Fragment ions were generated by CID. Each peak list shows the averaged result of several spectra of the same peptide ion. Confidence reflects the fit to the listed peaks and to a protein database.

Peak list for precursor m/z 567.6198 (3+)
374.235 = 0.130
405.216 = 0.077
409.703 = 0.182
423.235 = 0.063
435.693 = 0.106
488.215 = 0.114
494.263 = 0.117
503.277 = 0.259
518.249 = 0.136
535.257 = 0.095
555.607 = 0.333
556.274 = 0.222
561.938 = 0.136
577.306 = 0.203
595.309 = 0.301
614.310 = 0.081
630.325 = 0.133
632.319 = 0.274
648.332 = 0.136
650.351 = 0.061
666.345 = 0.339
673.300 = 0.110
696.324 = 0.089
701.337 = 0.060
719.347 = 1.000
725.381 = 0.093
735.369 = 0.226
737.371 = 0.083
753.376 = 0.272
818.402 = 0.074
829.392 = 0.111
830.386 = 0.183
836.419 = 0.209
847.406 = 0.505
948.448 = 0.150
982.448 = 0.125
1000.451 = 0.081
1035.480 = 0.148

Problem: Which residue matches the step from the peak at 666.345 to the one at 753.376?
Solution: The match is serine (S): gap 87.031, residue mass 87.032.

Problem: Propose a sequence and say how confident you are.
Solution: IHATATASTQSEEGGLK
Assignment confidence: almost certain

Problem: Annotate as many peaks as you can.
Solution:
374.235,y4
503.277,y5
632.319,y6
719.347,y7
847.406,y8
948.448,y9
1035.480,y10
518.249,y10++
423.235,b4
494.263,b5
595.309,b6
666.345,b7
753.376,b8
535.257,b11++
614.310,y6-H2O
701.337,y7-H2O
829.392,y8-H2O
830.386,y8-NH3
405.216,b4-H2O
577.306,b6-H2O
648.332,b7-H2O
735.369,b8-H2O
836.419,b9-H2O
725.381,a8
561.938,p-NH3+++

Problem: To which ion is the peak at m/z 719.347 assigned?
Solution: It is y7 at m/z 719.347: the last 7 residues (SEEGGLK), charge 1+.

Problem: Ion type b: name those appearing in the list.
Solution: b4, b5, b6, b7, b8 and b11.

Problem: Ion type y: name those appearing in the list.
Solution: y4, y5, y6, y7, y8, y9 and y10.

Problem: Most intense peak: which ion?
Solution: Identity of m/z 719.347: y7 - the last 7 residues (SEEGGLK), charge 1+.